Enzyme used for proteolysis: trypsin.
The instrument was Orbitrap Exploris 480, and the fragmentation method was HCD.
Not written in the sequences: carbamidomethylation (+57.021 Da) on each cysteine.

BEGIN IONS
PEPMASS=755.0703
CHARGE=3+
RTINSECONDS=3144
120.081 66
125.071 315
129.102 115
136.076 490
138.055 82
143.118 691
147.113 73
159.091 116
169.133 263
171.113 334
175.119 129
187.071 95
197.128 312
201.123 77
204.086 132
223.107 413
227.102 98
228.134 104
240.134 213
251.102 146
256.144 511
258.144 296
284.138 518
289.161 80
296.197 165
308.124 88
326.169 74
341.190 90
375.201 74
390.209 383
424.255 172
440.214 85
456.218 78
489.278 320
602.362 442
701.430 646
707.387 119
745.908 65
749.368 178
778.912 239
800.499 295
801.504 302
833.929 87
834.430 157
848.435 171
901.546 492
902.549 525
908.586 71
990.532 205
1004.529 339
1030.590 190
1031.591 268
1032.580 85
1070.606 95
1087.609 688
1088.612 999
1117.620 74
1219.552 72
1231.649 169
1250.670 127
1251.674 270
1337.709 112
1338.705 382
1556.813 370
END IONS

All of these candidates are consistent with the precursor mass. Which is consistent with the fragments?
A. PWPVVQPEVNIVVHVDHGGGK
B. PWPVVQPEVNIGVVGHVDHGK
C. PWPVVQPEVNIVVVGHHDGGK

Choice B, PWPVVQPEVNIGVVGHVDHGK. Matched b and y ion counts: 9 for A, 12 for B and 9 for C.

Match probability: 0.98
Peak assignments: y1-H2O = 129.102; y1 = 147.113; imm. W = 159.091; a2 = 256.144; b2 = 284.138; internal PVV = 296.197; internal PEV = 326.169; y3 = 341.190; internal PVVQ = 424.255; internal PEVN = 440.214; y4 = 456.218; b6 = 707.387; y7 = 749.368; y15²⁺ = 778.912; y16-H2O²⁺ = 833.929; y16-NH3²⁺ = 834.430; y8 = 848.435; y19²⁺ = 990.532; y10 = 1004.529; y12 = 1231.649; y15 = 1556.813